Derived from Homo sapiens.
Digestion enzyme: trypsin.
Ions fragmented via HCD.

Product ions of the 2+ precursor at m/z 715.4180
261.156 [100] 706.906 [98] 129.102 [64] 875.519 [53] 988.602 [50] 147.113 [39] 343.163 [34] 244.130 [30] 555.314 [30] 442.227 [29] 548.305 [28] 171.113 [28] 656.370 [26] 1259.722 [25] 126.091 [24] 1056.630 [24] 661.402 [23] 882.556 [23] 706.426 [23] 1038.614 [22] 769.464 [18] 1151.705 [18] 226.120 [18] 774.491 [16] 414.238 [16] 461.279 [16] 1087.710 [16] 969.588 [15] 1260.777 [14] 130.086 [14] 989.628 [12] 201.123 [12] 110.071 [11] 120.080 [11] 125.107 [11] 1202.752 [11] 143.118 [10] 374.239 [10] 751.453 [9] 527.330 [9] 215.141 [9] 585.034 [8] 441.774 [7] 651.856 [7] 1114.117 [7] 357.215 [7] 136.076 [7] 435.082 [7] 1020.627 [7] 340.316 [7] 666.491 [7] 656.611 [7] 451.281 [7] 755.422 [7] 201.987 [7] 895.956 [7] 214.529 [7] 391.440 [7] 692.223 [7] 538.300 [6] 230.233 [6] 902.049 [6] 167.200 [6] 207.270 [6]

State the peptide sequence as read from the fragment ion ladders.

A precursor at m/z 715.4180 with charge 2+ means a neutral mass of 1428.821 Da.

y ions in order from the C-terminus, measured from water plus a proton (19.018):
y1 147.113: +128.095 = K
y2 261.156: +114.043 = N
y3 374.239: +113.083 = L/I
y4 461.279: +87.040 = S
y5 548.305: +87.026 = S
y(n) 875.519: +327.214 = residues not identified by this step
y(n) 988.602: +113.083 = L/I
y(n) 1259.722: +271.120 = possibly D + R
The gap from the last y ion to the whole peptide (MH+) is 170.11, which corresponds to possibly A + V, or G + L/I

The b ladder begins at 1.007 (a proton) and is read from the N-terminus:
b(n) 171.113: +170.106 = possibly A + V, or G + L/I
b(n) 343.163: +172.050 = possibly D + G
b(n) 442.227: +99.064 = V
b(n) 555.314: +113.087 = L/I
b(n) 656.370: +101.056 = T

b 656.370 plus y 548.305 differs from the neutral mass plus two protons by 226.16 = a mass that would fit L/I + L/I

So far the sequence reads [170.106 Da][172.050 Da]VLT[226.16 Da]SSLNK, with masses in place of the unread parts. I and L are not distinguished.

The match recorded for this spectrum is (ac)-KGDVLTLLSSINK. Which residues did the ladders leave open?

170.106 Da is (ac)-K, whose residues add up to 170.106.
172.050 Da is GD, whose residues add up to 172.048.
226.16 Da is LL, whose residues add up to 226.168.
Peptide mass: 1428.819 Da (calculated).

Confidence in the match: confident
Peak labels: 261.156 y2, 706.906 prec-NH3++, 129.102 y1-H2O, 875.519 y8, 988.602 y9, 147.113 y1, 343.163 b3, 244.130 y2-NH3, 555.314 b5, 442.227 b4, 548.305 y5, 171.113 b1, 656.370 b6, 1259.722 y12, 414.238 a4, 461.279 y4, 130.086 y1-NH3, 201.123 LS internal, 143.118 a1, 374.239 y3, 215.141 LT internal, 441.774 b8++, 357.215 y3-NH3